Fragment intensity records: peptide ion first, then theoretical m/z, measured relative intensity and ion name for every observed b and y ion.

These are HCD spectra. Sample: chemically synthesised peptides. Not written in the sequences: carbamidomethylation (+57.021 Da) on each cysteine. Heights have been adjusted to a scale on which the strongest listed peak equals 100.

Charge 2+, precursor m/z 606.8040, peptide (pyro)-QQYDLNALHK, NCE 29
147.1128 34 y1
240.0979 100 b2
284.1717 64 y2
348.2136 8 y6^2
397.2558 25 y3
403.1612 33 b3
405.7271 14 y7^2
468.2929 42 y4
487.2587 72 y8^2
518.1882 89 b4
551.2880 2 y9^2
582.3358 95 y5
631.2722 17 b5
695.4199 82 y6
745.3151 7 b6
810.4468 87 y7
816.3522 41 b7
929.4363 4 b8
973.5101 47 y8
1066.4952 17 b9

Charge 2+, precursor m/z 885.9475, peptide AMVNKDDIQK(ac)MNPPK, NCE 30
147.1128 3 y1
203.0849 25 b2
244.1656 21 y2
302.1533 5 b3
341.2183 100 y3
416.1962 4 b4
455.2613 19 y4
586.3018 12 y5
659.3181 4 b6
678.3530 6 y11^2
735.3745 18 y12^2
756.4073 11 y6
774.3451 4 b7
784.9087 17 y13^2
884.4658 18 y7
887.4291 12 b8
997.5499 10 y8
1015.4877 12 b9
1112.5769 16 y9
1227.6038 29 y10
1316.6337 4 b11
1355.6987 6 y11
1430.6766 19 b12
1469.7417 6 y12

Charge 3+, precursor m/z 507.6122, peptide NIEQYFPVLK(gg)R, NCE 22
175.1190 3 y1
228.1343 16 b2
265.6741 3 y3^2
357.1768 3 b3
363.7347 56 y5^2
417.2568 7 y2
437.2689 7 y6^2
485.2354 11 b4
518.8005 2 y7^2
530.3409 27 y3
582.8298 4 y8^2
629.4093 12 y4
647.3511 36 y9^2
648.2988 42 b5
703.8932 4 y10^2
726.4621 100 y5
795.3672 15 b6
873.5305 6 y6
892.4199 1 b7
991.4883 2 b8
1036.5939 4 y7

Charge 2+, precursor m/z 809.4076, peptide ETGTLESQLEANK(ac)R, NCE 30
175.1190 10 y1
231.0975 5 b2
288.1190 2 b3
345.2245 10 y2
389.1667 10 b4
459.2674 18 y3
502.2508 7 b5
530.3045 41 y4
615.3279 1 y10^2
631.2933 6 b6
659.3471 56 y5
718.3254 1 b7
772.4312 52 y6
846.3840 2 b8
900.4897 28 y7
959.4680 1 b9
987.5218 100 y8
1116.5643 73 y9
1229.6484 30 y10
1330.6962 6 y11
1387.7175 9 y12

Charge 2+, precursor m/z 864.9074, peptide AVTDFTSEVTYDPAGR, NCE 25
171.1128 23 b2
175.1190 3 y1
232.1404 8 y2
272.1605 10 b3
303.1775 3 y3
387.1874 18 b4
400.2303 99 y4
515.2573 47 y5
534.2559 19 b5
635.3035 22 b6
671.8173 3 y12^2
678.3206 40 y6
722.3356 5 b7
779.3682 100 y7
779.8546 11 y14^2
851.3781 20 b8
878.4366 68 y8
950.4465 17 b9
1007.4792 32 y9
1051.4943 7 b10
1094.5112 69 y10
1195.5590 64 y11
1214.5576 2 b11
1329.5845 5 b12
1342.6273 16 y12
1457.6543 13 y13
1558.7020 12 y14

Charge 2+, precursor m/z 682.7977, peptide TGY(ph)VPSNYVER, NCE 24
159.0764 3 b2
175.1190 2 y1
304.1616 2 y2
402.1061 50 b3
403.2299 3 y3
432.7141 5 y7^2
482.2484 2 y8^2
501.1745 55 b4
566.2933 3 y4
598.2272 2 b5
603.7632 1 y9^2
632.2739 2 y10^2
680.3362 2 y5
767.3682 4 y6
864.4210 100 y7
962.3655 1 b8
963.4894 12 y8
1206.5190 3 y9

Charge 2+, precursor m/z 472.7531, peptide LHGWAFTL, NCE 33
132.1019 100 y1
233.1496 90 y2
251.1503 64 b2
283.1477 2 b5^2
308.1717 29 b3
407.2057 37 b7^2
494.2510 18 b4
565.2881 95 b5
694.3559 7 y6
712.3566 71 b6
813.4042 11 b7

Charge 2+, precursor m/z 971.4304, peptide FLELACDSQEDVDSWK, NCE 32
147.1128 12 y1
261.1598 100 b2
333.1921 14 y2
390.2024 80 b3
420.2242 30 y3
503.2864 13 b4
535.2511 40 y4
574.3235 6 b5
634.3195 26 y5
684.7723 3 y11^2
720.2908 1 y12^2
734.3542 2 b6
749.3464 24 y6
849.3811 2 b7
878.3890 20 y7
1006.4476 8 y8
1093.4796 34 y9
1208.5066 32 y10
1368.5372 47 y11
1439.5743 45 y12
1552.6584 14 y13
1681.7010 8 y14

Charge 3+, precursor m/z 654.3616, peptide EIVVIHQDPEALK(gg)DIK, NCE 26
147.1128 14 y1
243.1339 27 b2
260.1969 35 y2
342.2024 9 b3
365.7265 3 y5^2
375.2238 9 y3
401.2451 6 y6^2
441.2708 4 b4
465.7664 2 y7^2
467.7533 11 b8^2
514.2928 61 y8^2
616.3195 2 b11^2
617.3617 27 y4
704.3650 31 y11^2
730.4457 20 y5
760.9070 35 y12^2
801.4828 36 y6
810.4412 49 y13^2
851.4440 12 b14^2
859.9754 100 y14^2
930.5255 8 y7
934.4993 24 b8
1027.5782 18 y8
1270.6637 4 y10

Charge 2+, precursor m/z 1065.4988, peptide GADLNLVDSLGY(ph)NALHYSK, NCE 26
234.1448 8 y2
357.1768 11 b4
397.2082 39 y3
471.2198 14 b5
534.2671 39 y4
584.3038 39 b6
683.3723 21 b7
798.3992 11 b8
830.3925 12 y14^2
887.4140 10 y15^2
943.9561 37 y16^2
998.5153 9 b10
1001.4695 13 y17^2
1132.4823 83 y9
1245.5664 9 y10
1332.5984 50 y11
1447.6254 100 y12
1546.6937 56 y13